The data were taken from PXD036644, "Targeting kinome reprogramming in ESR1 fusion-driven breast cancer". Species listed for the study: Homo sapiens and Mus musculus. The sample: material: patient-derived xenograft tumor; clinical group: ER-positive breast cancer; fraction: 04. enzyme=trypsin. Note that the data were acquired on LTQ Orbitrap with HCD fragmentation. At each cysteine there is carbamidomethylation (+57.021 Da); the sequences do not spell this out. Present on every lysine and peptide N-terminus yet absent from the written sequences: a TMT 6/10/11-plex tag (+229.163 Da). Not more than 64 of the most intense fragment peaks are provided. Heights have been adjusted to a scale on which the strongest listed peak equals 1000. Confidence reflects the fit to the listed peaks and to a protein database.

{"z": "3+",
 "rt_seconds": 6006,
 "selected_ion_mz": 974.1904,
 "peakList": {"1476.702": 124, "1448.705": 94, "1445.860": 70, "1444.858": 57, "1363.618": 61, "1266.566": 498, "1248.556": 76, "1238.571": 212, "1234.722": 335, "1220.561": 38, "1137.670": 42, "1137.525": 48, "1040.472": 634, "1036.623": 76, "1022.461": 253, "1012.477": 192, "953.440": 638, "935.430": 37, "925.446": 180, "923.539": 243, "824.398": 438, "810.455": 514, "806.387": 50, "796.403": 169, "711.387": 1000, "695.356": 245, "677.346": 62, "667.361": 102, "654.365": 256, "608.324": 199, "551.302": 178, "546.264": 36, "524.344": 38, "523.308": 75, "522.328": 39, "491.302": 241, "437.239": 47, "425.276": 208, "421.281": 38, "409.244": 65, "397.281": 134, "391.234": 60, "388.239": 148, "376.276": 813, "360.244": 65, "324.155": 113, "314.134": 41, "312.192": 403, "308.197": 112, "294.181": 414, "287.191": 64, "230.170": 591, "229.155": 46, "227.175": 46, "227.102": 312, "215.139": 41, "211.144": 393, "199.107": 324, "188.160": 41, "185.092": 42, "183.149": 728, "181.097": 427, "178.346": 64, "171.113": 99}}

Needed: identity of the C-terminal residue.
Lysine, i.e. K.

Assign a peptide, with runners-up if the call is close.
GTYGSEESPEPLPIPTLLVGYDK - 99%

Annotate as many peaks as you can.
internal-PT-CO: 171.113
internal-PT-H2O: 181.097
internal-PL-CO: 183.149
internal-SP: 185.092
internal-PT: 199.107
internal-PL: 211.144
internal-TL: 215.139
internal-PE: 227.102
internal-LL: 227.175
intact tag: 230.170
b1: 287.191
internal-IPT-H2O: 294.181
internal-PLP: 308.197
internal-IPT: 312.192
internal-ESP: 314.134
internal-PEP: 324.155
a2: 360.244
y1: 376.276
b2: 388.239
internal-PIPT: 409.244
internal-PLPI: 421.281
internal-IPTL: 425.276
internal-PEPL: 437.239
y2: 491.302
internal-PIPTL: 522.328
a3: 523.308
internal-PTLLV: 524.344
b3: 551.302
b4: 608.324
y3: 654.365
a5: 667.361
b5-H2O: 677.346
b5: 695.356
y4: 711.387
a6: 796.403
b6-H2O: 806.387
y5: 810.455
b6: 824.398
y6: 923.539
a7: 925.446
b7-H2O: 935.430
b7: 953.440
a8: 1012.477
b8-H2O: 1022.461
y7: 1036.623
b8: 1040.472
b9: 1137.525
y8: 1137.670
y9: 1234.722
a10: 1238.571
b10-H2O: 1248.556
b10: 1266.566
b11: 1363.618
y11: 1444.858
y11+i: 1445.860
a12: 1448.705
b12: 1476.702

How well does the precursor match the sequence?
With a calculated m/z of 974.1914, the error comes to -1.0 ppm.